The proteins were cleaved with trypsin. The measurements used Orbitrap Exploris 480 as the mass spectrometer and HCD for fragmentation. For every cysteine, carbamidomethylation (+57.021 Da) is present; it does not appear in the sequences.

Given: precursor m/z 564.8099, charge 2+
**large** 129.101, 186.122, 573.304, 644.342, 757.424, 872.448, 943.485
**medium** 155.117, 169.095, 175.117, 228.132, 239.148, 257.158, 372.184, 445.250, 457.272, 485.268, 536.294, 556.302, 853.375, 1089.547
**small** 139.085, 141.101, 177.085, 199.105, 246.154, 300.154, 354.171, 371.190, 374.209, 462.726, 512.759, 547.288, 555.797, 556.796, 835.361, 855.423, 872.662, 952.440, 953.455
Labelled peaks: 169.10 b2-NH3; 175.12 y1; 186.12 b2; 239.15 b3-H2O; 246.15 y2; 257.16 b3; 300.15 internal ADL; 354.17 b4-H2O; 371.19 internal ADLA; 372.18 b4; 374.21 y3; 445.25 y4; 457.27 a5; 485.27 b5; 536.29 y10++; 555.80 precursor-H2O++; 556.30 b6; 573.30 y5; 644.34 y6; 757.42 y7; 855.42 y8-NH3; 872.45 y8; 943.49 y9
Call: GKADLAQAQAR 99%
PTMs: none
Formula: C46H81N17O16
Calculated mass: 1127.6047 Da
Error: +0.5 ppm
Matched intensity: 75%
Backbone bonds with an ion: 10 of 10
Measured neutral mass: 1127.605 Da
Order taken from the database: none